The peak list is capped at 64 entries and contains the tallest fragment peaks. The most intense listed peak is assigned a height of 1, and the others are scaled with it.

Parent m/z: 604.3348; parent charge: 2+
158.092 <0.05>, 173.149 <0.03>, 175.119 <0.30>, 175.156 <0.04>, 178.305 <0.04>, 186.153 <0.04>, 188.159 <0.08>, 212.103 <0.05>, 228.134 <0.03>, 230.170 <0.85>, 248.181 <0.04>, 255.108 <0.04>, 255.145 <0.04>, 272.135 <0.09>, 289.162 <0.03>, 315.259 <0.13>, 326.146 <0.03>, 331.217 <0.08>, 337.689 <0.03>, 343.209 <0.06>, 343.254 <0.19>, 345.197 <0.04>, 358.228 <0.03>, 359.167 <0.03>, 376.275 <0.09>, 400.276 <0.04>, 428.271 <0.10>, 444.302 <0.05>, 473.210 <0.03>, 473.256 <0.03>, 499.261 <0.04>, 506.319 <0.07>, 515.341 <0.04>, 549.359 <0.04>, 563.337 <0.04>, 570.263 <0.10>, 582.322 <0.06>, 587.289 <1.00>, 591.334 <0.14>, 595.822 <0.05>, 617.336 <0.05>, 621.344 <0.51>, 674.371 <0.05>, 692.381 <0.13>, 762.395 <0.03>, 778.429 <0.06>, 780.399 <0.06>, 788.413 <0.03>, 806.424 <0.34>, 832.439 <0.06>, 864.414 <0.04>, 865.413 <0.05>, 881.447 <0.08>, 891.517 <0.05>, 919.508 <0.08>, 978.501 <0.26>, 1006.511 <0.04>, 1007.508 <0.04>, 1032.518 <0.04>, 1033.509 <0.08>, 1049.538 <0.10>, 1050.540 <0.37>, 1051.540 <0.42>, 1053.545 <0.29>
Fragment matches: y(1)-NH3 158.092, y(1) 175.119, tag ion 230.170, y(2)-NH3 272.135, y(2) 289.162, a(2) 400.276, b(2) 428.271, y(4)-NH3 499.261, a(3) 563.337, b(3) 591.334, prec-NH3²⁺ 595.822, y(5) 617.336, b(4)-H2O 674.371, b(4) 692.381, y(6)-H2O 762.395, a(5) 778.429, y(6) 780.399, b(5)-H2O 788.413, b(5) 806.424, y(7)-NH3 864.414, y(7) 881.447, a(6) 891.517, b(6) 919.508
First choice: [TMT6plex]-PTYTNLNR 99%
Mods: a TMT 6/10/11-plex tag on the N-terminus; Molecular formula: C50[13C]4H87N14[15N]O16; Calculated monoisotopic mass: 1206.6560 Da; Precursor mass error: -0.8 ppm; Matched intensity: 36%; Bond coverage: 7 of 7; Observed mass: 1206.655 Da; Residues whose order the peaks leave open: none

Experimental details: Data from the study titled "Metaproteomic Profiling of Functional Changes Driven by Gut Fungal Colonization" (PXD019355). Taxonomy: Mus musculus. Sample conditions: material: jejunal tissue. enzyme=trypsin. The instrument in this experiment was Orbitrap Fusion Lumos; ions were fragmented by HCD.